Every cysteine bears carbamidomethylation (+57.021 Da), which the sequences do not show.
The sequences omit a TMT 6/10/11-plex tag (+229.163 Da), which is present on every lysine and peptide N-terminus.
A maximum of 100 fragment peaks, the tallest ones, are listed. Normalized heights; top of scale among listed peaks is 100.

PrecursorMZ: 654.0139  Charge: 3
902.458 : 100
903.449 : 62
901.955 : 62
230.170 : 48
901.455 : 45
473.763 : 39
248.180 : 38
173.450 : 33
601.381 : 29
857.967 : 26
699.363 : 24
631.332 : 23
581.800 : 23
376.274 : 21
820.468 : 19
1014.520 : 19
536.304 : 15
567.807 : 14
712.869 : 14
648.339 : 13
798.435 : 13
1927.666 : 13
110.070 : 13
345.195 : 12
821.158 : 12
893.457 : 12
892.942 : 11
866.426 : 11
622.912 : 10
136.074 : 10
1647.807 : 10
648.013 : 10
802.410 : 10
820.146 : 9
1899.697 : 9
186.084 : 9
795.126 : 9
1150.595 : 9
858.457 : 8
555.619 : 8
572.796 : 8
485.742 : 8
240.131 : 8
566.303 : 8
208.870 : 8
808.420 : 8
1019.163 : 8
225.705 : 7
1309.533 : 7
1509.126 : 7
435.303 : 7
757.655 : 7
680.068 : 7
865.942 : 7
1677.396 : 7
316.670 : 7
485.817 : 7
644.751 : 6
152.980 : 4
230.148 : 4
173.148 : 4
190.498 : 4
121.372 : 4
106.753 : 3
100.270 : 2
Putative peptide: DEKDSEVYCK [99%]
Elemental formula: C76[13C]12H141N16[15N]3O28S
Mass error: -1.5 ppm
Explained intensity: 27%
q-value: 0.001
Neutral mass: 1959.020 Da
Stretches of unproven order: E2-D4, S5-E6
Peaks accounted for: 230.170 is tag ion, 473.763 is b4^2, 699.363 is y3, 631.332 is b7^2, 581.800 is b6^2, 376.274 is y1, 536.304 is y2, 712.869 is b8^2, 648.339 is prec-NH3^3, 798.435 is y4, 345.195 is b1, 136.074 is Imm-Y, 648.013 is prec-H2O^3, 572.796 is b6-H2O^2, 808.420 is y9^2

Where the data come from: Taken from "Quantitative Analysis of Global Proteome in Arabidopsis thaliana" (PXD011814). In terms of species, the sample is from Arabidopsis thaliana. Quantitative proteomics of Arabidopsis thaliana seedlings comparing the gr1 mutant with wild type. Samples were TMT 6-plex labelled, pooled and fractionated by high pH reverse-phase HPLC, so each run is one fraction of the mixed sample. Digestion enzyme: trypsin. Acquired on Q Exactive with HCD.